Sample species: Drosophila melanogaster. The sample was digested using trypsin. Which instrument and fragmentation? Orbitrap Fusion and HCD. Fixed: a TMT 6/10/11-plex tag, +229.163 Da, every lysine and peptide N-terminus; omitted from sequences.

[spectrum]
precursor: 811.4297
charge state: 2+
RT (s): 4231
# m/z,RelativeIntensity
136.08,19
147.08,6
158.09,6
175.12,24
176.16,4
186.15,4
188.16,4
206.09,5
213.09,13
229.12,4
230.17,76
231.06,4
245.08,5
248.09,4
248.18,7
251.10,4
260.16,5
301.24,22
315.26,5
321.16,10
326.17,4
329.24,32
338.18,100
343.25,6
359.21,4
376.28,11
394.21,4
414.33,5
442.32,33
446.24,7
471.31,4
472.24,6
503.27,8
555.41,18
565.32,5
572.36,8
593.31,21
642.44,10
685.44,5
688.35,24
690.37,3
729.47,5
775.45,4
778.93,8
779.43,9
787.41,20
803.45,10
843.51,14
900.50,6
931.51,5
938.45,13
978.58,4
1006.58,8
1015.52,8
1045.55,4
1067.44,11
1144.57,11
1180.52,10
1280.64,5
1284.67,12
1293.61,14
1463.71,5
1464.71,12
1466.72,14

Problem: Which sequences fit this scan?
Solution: VLISSNYYDYR
Certainty: 0.90
Close rivals: none

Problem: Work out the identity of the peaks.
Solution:
y1 175.12
y2 338.18
y8 1067.44
y9 1180.52
y10 1293.61
b1 329.24
b2 442.32
b3 555.41
b4 642.44
b5 729.47
b6 843.51
b7 1006.58
b9 1284.67
y1-NH3 158.09
y2-NH3 321.16
a1 301.24
a2 414.33
a7 978.58
imm(Y) 136.08
intact tag 230.17

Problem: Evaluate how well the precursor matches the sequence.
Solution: The computed m/z is 811.4248; the error is therefore +6.0 ppm.

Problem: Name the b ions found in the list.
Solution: b1, b2, b3, b4, b5, b6, b7 and b9.

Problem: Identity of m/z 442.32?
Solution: m/z 442.32 represents b2, namely the first 2 residues (VL), charge 1+.

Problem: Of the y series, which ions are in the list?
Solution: y1, y2, y8, y9 and y10.